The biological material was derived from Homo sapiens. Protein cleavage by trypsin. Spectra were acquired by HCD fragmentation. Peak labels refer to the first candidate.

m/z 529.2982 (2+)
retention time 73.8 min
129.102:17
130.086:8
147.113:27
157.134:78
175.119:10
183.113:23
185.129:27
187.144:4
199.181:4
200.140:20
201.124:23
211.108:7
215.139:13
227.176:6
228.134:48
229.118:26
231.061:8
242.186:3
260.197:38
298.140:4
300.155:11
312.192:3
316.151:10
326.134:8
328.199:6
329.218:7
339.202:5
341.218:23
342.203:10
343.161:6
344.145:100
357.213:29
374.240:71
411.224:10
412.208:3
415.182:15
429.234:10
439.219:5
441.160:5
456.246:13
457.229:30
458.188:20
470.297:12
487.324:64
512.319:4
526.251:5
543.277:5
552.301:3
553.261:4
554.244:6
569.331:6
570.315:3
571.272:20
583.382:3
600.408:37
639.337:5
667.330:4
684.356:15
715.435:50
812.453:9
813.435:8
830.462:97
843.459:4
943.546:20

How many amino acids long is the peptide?
Length: 9 residues.

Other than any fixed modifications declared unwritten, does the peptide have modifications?
Yes, list carbamylation on the N-terminus.

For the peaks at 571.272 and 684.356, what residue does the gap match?
The residue matching the gap of 113.084 is leucine or isoleucine (L/I), residue mass 113.084.

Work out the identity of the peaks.
y1-18	129.10
y1-17	130.09
y1	147.11
int. IL-28	199.18
a2	200.14
int. LD-28	201.12
int. IL	227.18
b2	228.13
int. LD	229.12
int. DD	231.06
y2-18	242.19
y2	260.20
int. ILN	341.22
int. DIL	342.20
b3	343.16
int. LDD	344.15
y3-17	357.21
y3	374.24
int. DILN	456.25
int. LDDI	457.23
b4	458.19
y4-17	470.30
y4	487.32
a5	543.28
b5-18	553.26
b5	571.27
y5-17	583.38
y5	600.41
b6	684.36
y6	715.44
y7-18	812.45
y7-17	813.44
y7	830.46
y8	943.55

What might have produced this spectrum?
(+43.01)-ALDDILNLK
Estimated confidence: very high, 99%

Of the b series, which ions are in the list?
b2, b3, b4, b5 and b6.

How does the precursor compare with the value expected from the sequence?
Error +0.3 ppm vs. calculated m/z 529.2980.

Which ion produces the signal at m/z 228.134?
The peak at m/z 228.134 is assigned to b2, which represents the first 2 residues (AL), charge 1+.